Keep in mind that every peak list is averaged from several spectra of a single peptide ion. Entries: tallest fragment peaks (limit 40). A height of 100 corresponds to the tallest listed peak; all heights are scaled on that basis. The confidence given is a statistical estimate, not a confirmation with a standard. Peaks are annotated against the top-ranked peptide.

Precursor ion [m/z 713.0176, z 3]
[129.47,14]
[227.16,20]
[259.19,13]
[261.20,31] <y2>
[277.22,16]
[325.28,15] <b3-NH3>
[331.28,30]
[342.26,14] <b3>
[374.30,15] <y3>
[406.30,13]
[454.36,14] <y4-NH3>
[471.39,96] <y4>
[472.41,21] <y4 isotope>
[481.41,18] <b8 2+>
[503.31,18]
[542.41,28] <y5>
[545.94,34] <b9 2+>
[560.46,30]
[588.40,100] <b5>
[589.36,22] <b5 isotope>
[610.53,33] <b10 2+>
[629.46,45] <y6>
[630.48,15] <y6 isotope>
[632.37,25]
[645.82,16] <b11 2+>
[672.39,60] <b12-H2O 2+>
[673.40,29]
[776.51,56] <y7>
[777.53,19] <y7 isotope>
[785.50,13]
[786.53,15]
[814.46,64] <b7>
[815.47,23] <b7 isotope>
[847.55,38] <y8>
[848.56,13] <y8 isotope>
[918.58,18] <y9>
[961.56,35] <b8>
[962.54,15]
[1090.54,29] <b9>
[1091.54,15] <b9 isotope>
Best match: RGQM[+15.9949]VPEFEEAAFSAPLNK - secure, 99%
Molecular formula: C94H145N25O30S | Explained intensity: 78% | Backbone bonds with an ion: 13 of 18 | Order taken from the database: R1-Q3, M4-V5, P6-E7, N18-K19

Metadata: The sample was obtained from Zea mays. MS/MS fragmentation: HCD. Low-resolution MS/MS; allow 0.5 m/z on fragment masses.